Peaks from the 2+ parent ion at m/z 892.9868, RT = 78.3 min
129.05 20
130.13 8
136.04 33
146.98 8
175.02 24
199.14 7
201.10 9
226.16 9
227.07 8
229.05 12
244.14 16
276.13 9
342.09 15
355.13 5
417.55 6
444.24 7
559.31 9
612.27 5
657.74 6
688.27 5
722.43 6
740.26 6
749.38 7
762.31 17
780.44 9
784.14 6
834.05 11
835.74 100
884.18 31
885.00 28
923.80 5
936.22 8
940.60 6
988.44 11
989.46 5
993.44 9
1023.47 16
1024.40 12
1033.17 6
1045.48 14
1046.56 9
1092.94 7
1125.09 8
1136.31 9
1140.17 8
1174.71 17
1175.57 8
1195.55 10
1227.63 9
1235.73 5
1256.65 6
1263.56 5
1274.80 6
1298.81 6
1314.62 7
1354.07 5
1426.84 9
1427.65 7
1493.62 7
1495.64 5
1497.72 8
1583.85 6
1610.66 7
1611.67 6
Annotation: 175.02 y1 +R, 762.31 y7, 988.44 y9 +PE, 1045.48 y10 +G, 1174.71 y11 +E, 835.74 y15(2+), 229.05 b2 +DI, 342.09 b3 +L, 1023.47 b9, 1227.63 b11 +GF, 1497.72 b14 +AQA, 749.38 b14(2+), 1610.66 b15 +I, 688.27 y6-NH3, 780.44 b7-NH3, 201.10 a2, 884.18 prec-H2O(2+), 989.46 y9 13C, 1024.40 b9 13C, 1046.56 y10 13C, 1175.57 y11 13C, 1611.67 b15 13C
Match: DILLREGPEGFAQAIR [0.99]
Monoisotopic mass: 1783.9581 Da; Share of listed intensity explained: 49%; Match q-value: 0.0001; Protein: Pyruvate carboxylase (LOC108715122, A0A1L8GCZ4); Protein's organism: Xenopus laevis; Stretches of unproven order: L4-R5, P8-E9, G10-F11, A12-A14

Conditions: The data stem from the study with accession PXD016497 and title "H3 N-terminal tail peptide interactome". The sample is from Xenopus laevis. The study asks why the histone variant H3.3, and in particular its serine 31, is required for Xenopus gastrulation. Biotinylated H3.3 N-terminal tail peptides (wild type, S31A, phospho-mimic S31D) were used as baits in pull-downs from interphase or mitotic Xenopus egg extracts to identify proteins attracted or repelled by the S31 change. Experimental condition: material: egg extract; extract: biotinylated H3.3 N-terminal tail peptide pull-down, streptavidin beads. Digest: trypsin. Note that the data were acquired on Orbitrap Fusion with HCD fragmentation. Expect fragment mass errors of up to 0.5 m/z.